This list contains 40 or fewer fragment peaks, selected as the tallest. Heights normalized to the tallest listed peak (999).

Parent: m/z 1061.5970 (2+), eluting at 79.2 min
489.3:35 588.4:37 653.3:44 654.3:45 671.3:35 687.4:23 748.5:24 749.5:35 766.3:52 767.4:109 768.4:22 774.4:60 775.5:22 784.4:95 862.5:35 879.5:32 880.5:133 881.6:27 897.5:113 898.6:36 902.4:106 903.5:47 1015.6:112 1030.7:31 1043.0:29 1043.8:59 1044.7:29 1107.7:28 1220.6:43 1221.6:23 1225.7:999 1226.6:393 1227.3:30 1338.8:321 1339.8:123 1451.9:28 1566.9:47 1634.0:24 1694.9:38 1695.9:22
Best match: ISNIQDILPLLQSVVQEGR
Confidence: 0.99
Competing matches: none close
PTMs: none
Precursor error: +0.0 ppm
Explained intensity: 92%
Bond coverage: 11 of 18
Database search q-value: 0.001
Order taken from the database: I1-I4, P9-L10, Q16-R19
Fragment annotation:
489.3: y4
588.4: y5
653.3: b6-H2O
654.3: b6-NH3
671.3: b6
687.4: y6
766.3: b7-H2O
767.4: b7-NH3
768.4: b7-NH3 isotope
774.4: y7
775.5: y7 isotope
784.4: b7
879.5: b8-H2O
880.5: b8-NH3
881.6: b8-NH3 isotope
897.5: b8
898.6: b8 isotope
902.4: y8
903.5: y8 isotope
1015.6: y9
1107.7: b10
1220.6: b11
1221.6: b11 isotope
1225.7: y11
1226.6: y11 isotope
1338.8: y12
1339.8: y12 isotope
1451.9: y13
1566.9: y14
1634.0: b15
1694.9: y15
1695.9: y15 isotope

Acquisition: Digestion protease: trypsin. Run on LTQ Orbitrap Velos, fragmented with CID. Low-resolution MS/MS; allow 0.5 m/z on fragment masses.